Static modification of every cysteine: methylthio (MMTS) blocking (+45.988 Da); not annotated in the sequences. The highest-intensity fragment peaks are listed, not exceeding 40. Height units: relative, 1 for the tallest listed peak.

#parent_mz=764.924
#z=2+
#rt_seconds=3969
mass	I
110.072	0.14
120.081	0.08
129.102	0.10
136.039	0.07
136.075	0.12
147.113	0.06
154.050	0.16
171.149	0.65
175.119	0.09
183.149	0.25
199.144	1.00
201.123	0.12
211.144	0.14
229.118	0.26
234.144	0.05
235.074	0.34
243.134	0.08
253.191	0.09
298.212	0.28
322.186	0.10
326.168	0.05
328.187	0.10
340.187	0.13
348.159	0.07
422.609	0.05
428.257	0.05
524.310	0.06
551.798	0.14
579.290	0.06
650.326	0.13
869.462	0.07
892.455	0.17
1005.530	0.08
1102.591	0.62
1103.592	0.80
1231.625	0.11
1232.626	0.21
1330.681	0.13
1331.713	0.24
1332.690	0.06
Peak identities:
m/z 175.119: y1
m/z 322.186: y2
m/z 579.290: y4
m/z 650.326: y5
m/z 892.455: y7
m/z 1005.530: y8
m/z 1102.591: y9
m/z 551.798: y9 2+
m/z 1231.625: y10
m/z 199.144: b2
m/z 298.212: b3
m/z 524.310: b5
m/z 171.149: a2
m/z 183.149: internal PL-CO
m/z 201.123: internal VE-CO
m/z 211.144: internal PL
m/z 229.118: internal VE
m/z 243.134: internal LE
m/z 326.168: internal VEP
m/z 328.187: internal VVE
m/z 340.187: internal EPL
m/z 120.081: immonium F
m/z 1103.592: y9 M+1
Sequences that fit: {"VVVEPLELAQEFR": 0.99}
Calculated mass: 1527.8297 Da
Bond coverage: 9 of 12
From protein: NADH dehydrogenase [ubiquinone] iron-sulfur protein 3, mitochondrial (LOC103513123, A0A1S3D7M0)
Position in protein: 216-228
Taxon: Diaphorina citri
Order taken from the database: E7-L8, Q10-E11

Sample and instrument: Biological source: Diaphorina citri. Proteins were subjected to digestion with trypsin. The mass spectrometer was Q Exactive.